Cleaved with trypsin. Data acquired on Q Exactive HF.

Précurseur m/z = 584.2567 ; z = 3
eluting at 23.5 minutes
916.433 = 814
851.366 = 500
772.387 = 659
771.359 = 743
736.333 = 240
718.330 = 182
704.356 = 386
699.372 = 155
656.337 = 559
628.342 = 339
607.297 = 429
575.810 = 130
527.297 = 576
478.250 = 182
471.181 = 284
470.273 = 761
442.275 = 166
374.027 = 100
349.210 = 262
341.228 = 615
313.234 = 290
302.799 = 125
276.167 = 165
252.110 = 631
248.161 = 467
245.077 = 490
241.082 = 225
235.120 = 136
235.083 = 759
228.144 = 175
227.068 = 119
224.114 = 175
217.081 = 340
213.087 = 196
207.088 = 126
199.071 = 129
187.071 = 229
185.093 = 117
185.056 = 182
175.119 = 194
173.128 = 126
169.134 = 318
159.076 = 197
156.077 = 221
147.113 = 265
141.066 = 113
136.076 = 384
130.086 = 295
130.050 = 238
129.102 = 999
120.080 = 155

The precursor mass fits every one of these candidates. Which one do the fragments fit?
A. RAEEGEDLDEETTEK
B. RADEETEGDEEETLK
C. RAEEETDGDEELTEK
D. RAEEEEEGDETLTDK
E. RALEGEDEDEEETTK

E, namely RALEGEDEDEEETTK. Totals of matched b and y ions: 6 for A, 2 for B, 2 for C, 2 for D and 13 for E.

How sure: confident
Fragment annotation: 129.102 [y1-H2O], 130.086 [y1-NH3], 147.113 [y1], 228.144 [b2], 248.161 [y2], 313.234 [a3], 341.228 [b3], 349.210 [y3], 442.275 [a4], 470.273 [b4], 478.250 [y4], 527.297 [b5], 607.297 [y5], 628.342 [a6], 656.337 [b6], 718.330 [y6-H2O], 736.333 [y6], 771.359 [b7], 851.366 [y7]